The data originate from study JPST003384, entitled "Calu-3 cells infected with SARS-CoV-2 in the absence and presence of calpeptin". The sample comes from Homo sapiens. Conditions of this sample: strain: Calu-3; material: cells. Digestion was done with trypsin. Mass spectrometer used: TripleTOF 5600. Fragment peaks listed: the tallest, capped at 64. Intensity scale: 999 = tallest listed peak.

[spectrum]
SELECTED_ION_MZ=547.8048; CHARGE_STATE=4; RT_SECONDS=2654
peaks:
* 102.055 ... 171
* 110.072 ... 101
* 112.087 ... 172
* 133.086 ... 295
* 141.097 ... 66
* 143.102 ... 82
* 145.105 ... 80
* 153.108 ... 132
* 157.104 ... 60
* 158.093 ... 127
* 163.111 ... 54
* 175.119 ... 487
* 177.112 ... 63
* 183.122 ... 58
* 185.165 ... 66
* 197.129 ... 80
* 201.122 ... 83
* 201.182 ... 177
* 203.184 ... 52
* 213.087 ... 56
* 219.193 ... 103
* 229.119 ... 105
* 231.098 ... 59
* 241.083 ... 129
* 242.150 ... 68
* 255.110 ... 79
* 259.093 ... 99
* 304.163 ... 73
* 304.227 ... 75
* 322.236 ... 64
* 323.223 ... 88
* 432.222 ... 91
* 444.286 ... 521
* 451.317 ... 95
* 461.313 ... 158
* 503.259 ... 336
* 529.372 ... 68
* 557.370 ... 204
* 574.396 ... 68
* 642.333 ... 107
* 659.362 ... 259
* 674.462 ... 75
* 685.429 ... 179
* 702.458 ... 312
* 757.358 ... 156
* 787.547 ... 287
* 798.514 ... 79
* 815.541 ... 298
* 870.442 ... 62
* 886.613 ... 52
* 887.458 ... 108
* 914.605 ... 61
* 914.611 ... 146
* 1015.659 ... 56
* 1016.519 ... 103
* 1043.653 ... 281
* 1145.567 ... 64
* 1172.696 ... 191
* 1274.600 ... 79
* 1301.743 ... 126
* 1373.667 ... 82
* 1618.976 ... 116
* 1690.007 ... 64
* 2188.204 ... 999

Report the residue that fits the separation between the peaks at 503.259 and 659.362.
A difference of 156.103 is observed; it matches arginine (R), residue mass 156.101.

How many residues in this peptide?
Residue count: 15.

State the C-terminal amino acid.
It is arginine (R).

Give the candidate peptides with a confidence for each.
  (+304.21)-RIQLVEEELDRAQER, near certain

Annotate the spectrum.
prec at 2188.204 | y1 at 175.119 | y4 at 503.259 | b3 at 702.458 | b4 at 815.541 | a4 at 787.547 | b6 at 1043.653 | y5 at 659.362 | b2-NH3 at 557.370 | b7 at 1172.696 | b3-NH3 at 685.429 | imm R-NH3 at 112.087 | imm E at 102.055 | b1 at 461.313 | y6-NH3 at 757.358 | b5 at 914.611 | int EE-H2O at 241.083 | y1-NH3 at 158.093 | b8 at 1301.743 | y5-NH3 at 642.333 | int VE at 229.119 | y8 at 1016.519 | int EE at 259.093 | y3 at 432.222 | int VE-CO at 201.122 | y11 at 1373.667 | y10 at 1274.600 | b4-NH3 at 798.514 | a3 at 674.462 | y2 at 304.163 | int IQ at 242.150 | b2 at 574.396 | y9 at 1145.567 | y7-NH3 at 870.442 | int EE-CO at 231.098 | a6 at 1015.659 | a5 at 886.613

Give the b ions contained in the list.
b1, b2, b3, b4, b5, b6, b7 and b8.